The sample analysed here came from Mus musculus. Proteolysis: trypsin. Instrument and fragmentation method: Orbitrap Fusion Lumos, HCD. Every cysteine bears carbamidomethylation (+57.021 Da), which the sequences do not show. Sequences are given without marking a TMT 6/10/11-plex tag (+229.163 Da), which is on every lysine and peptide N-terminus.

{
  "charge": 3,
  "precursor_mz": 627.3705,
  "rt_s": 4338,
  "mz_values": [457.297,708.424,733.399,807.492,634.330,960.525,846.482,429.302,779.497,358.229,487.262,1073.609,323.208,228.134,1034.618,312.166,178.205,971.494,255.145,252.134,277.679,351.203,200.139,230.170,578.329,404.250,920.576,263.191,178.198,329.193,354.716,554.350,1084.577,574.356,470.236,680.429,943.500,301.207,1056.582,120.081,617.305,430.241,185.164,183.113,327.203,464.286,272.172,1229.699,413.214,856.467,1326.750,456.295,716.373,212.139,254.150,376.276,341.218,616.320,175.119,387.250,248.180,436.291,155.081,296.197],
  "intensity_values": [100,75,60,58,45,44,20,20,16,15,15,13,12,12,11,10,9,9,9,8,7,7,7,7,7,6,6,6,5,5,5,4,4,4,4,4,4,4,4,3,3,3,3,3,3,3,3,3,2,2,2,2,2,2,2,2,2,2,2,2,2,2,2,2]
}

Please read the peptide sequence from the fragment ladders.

The neutral mass of the precursor (m/z 627.3705, 3+) is 1879.090 Da.

y series read C-terminus first; origin at water plus a proton (19.018):
y1 175.119: +156.101 = R
y2 272.172: +97.053 = P
y3 329.193: +57.021 = G
y4 430.241: +101.048 = T
y5 487.262: +57.021 = G
y6 634.330: +147.068 = F
y7 733.399: +99.069 = V
y8 846.482: +113.083 = L/I
y9 960.525: +114.043 = N
y10 1073.609: +113.084 = L/I
y? 1229.699: +156.090 = a gap that could be R, or G + V
y? 1326.750: +97.051 = P
Spacing between the final y ion and MH+: 553.35 = a gap (residues unknown)

b series, read from the N-terminus, starting from a proton (1.007):
b1 301.207: +300.200 = A with the terminal +229.16
b2 358.229: +57.022 = G
b3 457.297: +99.068 = V
b4 554.350: +97.053 = P
b6 708.424: +154.074 = a gap that could be G + P
b7 807.492: +99.068 = V
b8 920.576: +113.084 = L/I
b9 1034.618: +114.042 = N

Between the cleavages of b 708.424 and y 1229.699, by the precursor mass: 57.02 = G

The spectrum matches AGVPPGVINIVFGTGPR, whose calculated mass is 1879.088 Da. These steps cannot tell L from I.

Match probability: 99%
Interpreted peaks: 457.297 is b3, 708.424 is b6, 733.399 is y7, 807.492 is b7, 634.330 is y6, 960.525 is y9, 846.482 is y8, 429.302 is a3, 779.497 is a7, 358.229 is b2, 487.262 is y5, 1073.609 is y10, 228.134 is IN internal, 1034.618 is b9, 312.166 is y3-NH3, 255.145 is y2-NH3, 252.134 is PPG internal, 351.203 is GVPP internal, 200.139 is IN-CO internal, 230.170 is cleaved tag, 578.329 is y11-NH3++, 920.576 is b8, 329.193 is y3, 554.350 is b4, 470.236 is y5-NH3, 680.429 is a6, 943.500 is y9-NH3, 301.207 is b1, 1056.582 is y10-NH3, 120.081 is imm F, 617.305 is y6-NH3, 430.241 is y4, 327.203 is VIN internal, 464.286 is PPGVI internal, 272.172 is y2, 1229.699 is y12, 413.214 is y4-NH3, 1326.750 is y13, 716.373 is y7-NH3, 254.150 is GVP internal, 341.218 is INI internal, 616.320 is y6-H2O, 175.119 is y1, 155.081 is PG internal